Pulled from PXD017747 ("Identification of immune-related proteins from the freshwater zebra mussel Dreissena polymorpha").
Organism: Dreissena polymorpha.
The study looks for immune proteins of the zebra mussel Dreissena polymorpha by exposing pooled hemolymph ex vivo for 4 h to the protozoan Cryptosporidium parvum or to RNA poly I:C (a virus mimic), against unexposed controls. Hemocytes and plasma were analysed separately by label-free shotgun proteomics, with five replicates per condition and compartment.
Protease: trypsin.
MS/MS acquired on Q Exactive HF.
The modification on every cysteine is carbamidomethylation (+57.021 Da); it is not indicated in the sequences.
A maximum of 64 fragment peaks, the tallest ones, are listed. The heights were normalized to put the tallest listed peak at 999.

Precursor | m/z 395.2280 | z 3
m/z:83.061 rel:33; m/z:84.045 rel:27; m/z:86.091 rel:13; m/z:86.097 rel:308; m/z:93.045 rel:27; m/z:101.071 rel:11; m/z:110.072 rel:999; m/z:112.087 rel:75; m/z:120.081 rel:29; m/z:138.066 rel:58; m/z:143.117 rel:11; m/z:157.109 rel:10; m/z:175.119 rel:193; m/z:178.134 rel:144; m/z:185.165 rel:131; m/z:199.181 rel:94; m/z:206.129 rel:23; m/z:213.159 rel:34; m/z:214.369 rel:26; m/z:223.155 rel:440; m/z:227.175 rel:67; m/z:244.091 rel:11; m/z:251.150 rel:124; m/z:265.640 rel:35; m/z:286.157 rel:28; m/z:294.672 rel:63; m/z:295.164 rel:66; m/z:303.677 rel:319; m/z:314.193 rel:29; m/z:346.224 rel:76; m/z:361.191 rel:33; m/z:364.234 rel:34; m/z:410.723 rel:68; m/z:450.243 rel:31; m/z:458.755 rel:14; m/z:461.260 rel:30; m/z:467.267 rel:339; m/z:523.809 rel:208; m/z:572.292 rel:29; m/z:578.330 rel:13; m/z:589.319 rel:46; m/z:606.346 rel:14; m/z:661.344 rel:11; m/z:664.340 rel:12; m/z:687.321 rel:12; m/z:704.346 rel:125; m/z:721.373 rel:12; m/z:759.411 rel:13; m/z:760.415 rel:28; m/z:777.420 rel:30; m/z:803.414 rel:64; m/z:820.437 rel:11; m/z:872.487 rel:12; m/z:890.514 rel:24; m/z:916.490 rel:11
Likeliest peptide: HILVDQFRR
Confidence in the match: near certain
Mods: none
Monoisotopic mass: 1182.6622 Da
Error: -0.0 ppm
Matched intensity: 86%
Cleavages seen: 6 of 8
Neutral mass: 1182.662 Da
Stretches of unproven order: Q6-R8
Marked peaks: 84.05 imm Q-17; 86.10 imm L/I; 101.07 imm Q; 110.07 imm H; 112.09 imm R-17; 120.08 imm F; 157.11 y1-18; 175.12 y1; 185.17 int. LV-28; 199.18 int. IL-28; 213.16 int. LV; 223.16 a2; 227.18 int. IL; 244.09 int. DQ; 251.15 b2; 295.16 y4-17^2+; 303.68 y4^2+; 314.19 y2-17; 346.22 b3-18; 361.19 y5^2+; 364.23 b3; 410.72 y6^2+; 458.76 y7-17^2+; 461.26 y3-17; 467.27 y7^2+; 523.81 y8^2+; 578.33 b5; 589.32 y4-17; 606.35 y4; 704.35 y5-17; 721.37 y5; 803.41 y6-17; 820.44 y6